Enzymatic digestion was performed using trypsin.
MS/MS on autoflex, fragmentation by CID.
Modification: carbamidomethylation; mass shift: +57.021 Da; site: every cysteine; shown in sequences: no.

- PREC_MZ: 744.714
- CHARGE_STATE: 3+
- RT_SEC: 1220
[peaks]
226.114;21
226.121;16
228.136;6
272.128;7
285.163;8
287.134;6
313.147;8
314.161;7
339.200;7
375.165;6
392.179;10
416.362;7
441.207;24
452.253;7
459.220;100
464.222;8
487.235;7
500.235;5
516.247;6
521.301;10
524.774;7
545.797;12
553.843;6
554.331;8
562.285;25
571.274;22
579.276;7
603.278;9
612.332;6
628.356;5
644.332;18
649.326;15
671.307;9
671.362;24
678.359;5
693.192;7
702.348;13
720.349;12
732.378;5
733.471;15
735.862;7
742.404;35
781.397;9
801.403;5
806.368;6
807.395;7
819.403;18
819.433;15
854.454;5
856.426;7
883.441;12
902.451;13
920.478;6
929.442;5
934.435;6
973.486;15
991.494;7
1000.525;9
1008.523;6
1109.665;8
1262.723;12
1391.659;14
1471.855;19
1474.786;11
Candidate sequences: {"IDYAVSAVTAVEDGVAVIPQSQ": 0.99}
Modifications: none | Theoretical neutral mass: 2231.1321 Da | Explained intensity: 45% | Backbone bonds with an ion: 11 of 21 | Measured neutral mass: 2231.120 Da | Stretches of unproven order: I1-Y3, A4-V5, V11-G14, V17-I18, P19-Q22
Annotated peaks: int PQS = 313.147, int IPQ = 339.200, b3 = 392.179, y4-H2O = 441.207, y4 = 459.220, b5 = 562.285, b6 = 649.326, y6 = 671.362, b7-H2O = 702.348, b7 = 720.349, y7 = 742.404, b8-H2O = 801.403, b8 = 819.433, b9-H2O = 902.451, b9 = 920.478, b10-H2O = 973.486, b10 = 991.494, b14 = 1391.659